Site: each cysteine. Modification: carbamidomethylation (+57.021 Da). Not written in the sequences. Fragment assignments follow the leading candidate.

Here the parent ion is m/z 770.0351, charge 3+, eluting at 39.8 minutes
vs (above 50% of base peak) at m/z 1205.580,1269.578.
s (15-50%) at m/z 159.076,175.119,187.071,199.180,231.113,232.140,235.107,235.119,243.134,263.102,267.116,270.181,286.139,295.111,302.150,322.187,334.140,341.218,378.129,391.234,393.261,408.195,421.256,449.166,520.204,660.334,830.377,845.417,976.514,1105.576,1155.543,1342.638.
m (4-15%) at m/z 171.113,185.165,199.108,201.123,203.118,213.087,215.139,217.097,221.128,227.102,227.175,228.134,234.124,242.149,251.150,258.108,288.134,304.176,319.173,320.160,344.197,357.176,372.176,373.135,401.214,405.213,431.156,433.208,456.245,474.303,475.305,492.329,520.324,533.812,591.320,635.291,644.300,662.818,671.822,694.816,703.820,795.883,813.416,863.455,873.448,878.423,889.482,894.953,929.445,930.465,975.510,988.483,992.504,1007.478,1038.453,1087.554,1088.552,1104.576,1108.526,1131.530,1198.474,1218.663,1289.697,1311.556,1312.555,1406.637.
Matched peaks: 159.076 -> a2, 175.119 -> y1, 187.071 -> b2, 270.181 -> internal AVV, 286.139 -> internal DAV, 322.187 -> internal AIH, 334.140 -> b3, 341.218 -> internal AVVA, 378.129 -> internal DFD, 421.256 -> internal VAIH, 431.156 -> b4-H2O, 433.208 -> internal FDAV, 449.166 -> b4, 520.204 -> b5, 635.291 -> y11^2, 671.822 -> y12-CH4SO^2, 694.816 -> y12-H2O^2, 703.820 -> y12^2, 795.883 -> y14^2, 813.416 -> y15-CH4SO^2, 845.417 -> y15^2, 894.953 -> y16^2, 930.465 -> y17^2, 1007.478 -> y9-CH4SO, 1108.526 -> y10-CH4SO, 1205.580 -> y11-CH4SO, 1269.578 -> y11, 1342.638 -> y12-CH4SO, 1406.637 -> y12
Ranking:
1. ADFDAVVAIHPTGSEEFVTM[+15.9949]R: 90%
Modified residues: oxidation on M20 | Chemical formula: C101H154N26O34S | Precursor error: -0.3 ppm | Share of listed intensity explained: 39% | Protein: Glutathione reductase (gor, B6EP79)

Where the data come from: Source organism: Aliivibrio salmonicida LFI1238. Sample details: strain: LFI1238; medium: minimal medium with 1% beta-chitin as sole carbon source; time: mid-exponential phase. The proteins were cleaved with trypsin. MS instrument: Q Exactive | fragmentation: HCD.